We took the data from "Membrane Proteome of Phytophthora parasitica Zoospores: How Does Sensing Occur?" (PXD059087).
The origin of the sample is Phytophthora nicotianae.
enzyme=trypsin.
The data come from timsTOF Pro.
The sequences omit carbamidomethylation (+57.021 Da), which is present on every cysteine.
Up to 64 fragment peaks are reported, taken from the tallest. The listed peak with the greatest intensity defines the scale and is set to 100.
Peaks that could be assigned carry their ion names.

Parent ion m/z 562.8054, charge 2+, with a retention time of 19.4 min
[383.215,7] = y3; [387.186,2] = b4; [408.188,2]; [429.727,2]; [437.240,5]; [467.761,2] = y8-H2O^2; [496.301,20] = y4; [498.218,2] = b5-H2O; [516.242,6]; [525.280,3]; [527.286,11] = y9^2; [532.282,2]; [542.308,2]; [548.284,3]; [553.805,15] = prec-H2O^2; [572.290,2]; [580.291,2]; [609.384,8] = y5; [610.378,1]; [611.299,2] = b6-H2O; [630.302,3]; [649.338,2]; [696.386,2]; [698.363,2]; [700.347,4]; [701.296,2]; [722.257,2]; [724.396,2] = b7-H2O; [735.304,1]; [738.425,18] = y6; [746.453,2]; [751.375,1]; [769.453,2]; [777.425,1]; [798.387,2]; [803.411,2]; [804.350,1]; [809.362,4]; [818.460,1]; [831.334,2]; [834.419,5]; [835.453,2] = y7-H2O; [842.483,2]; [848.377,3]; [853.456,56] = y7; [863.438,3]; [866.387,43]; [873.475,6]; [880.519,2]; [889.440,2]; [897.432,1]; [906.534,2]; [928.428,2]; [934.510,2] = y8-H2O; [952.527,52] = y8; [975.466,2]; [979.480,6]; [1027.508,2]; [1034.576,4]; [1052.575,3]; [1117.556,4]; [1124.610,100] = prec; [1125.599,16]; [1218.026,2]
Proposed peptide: ATVDQ[+0.9840]LLAHR
Reliability: 0.99
Modifications: deamidation on Q5; Elemental formula: C48H81N15O16; Calculated monoisotopic mass: 1123.5986 Da; Mass error: -2.1 ppm; Cleavages seen: 7 of 9; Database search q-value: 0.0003; Measured neutral mass: 1123.596 Da; Order not shown by the fragments: A8-R10